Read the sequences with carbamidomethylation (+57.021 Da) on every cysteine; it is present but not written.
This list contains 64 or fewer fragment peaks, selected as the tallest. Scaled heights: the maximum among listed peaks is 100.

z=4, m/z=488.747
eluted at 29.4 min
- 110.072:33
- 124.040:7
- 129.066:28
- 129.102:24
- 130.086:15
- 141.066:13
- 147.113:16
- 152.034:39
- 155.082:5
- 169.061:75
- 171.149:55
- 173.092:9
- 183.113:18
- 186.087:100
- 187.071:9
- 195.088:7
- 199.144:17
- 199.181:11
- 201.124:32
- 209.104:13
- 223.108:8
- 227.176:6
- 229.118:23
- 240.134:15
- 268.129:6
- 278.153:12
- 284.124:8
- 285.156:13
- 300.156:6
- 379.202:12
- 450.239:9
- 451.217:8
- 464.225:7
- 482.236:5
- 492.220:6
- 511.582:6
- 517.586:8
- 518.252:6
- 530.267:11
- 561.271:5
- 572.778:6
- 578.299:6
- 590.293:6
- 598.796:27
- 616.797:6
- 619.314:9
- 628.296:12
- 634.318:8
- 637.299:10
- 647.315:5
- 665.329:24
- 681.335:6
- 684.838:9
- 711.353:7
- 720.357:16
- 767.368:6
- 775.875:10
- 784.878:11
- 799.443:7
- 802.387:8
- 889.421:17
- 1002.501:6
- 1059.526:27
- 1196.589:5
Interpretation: GQVVEATAHGLSHSQATMK (very strong)
PTMs: none; Monoisotopic mass: 1950.9582 Da; Backbone bonds with an ion: 17 of 18; From protein: Platelet-derived growth factor receptor beta (PDGFRB, P09619); Measured neutral mass: 1950.959 Da; Order taken from the database: G1-Q2
Peaks accounted for:
ion	m/z
imm H	110.072
y1-H2O	129.102
y1-NH3	130.086
y1	147.113
int. AT-H2O	155.082
b2-NH3	169.061
int. VV-CO	171.149
int. AT	173.092
int. LS-H2O	183.113
b2	186.087
int. HG	195.088
int. VV	199.144
int. LS	201.124
int. AH	209.104
int. VE	229.118
y2	278.153
b3	285.156
int. VEA	300.156
y3	379.202
y4	450.239
y10(2+)	530.267
y5-NH3	561.271
y5	578.299
y11(2+)	598.796
y12(2+)	634.318
y6-H2O	647.315
y6	665.329
y13(2+)	684.838
y14-H2O(2+)	711.353
y14(2+)	720.357
y15-H2O(2+)	775.875
y15(2+)	784.878
y7	802.387
y8	889.421
y9	1002.501
y10	1059.526
y11	1196.589

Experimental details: Sample source (organism): Homo sapiens. Fragmentation technique: HCD.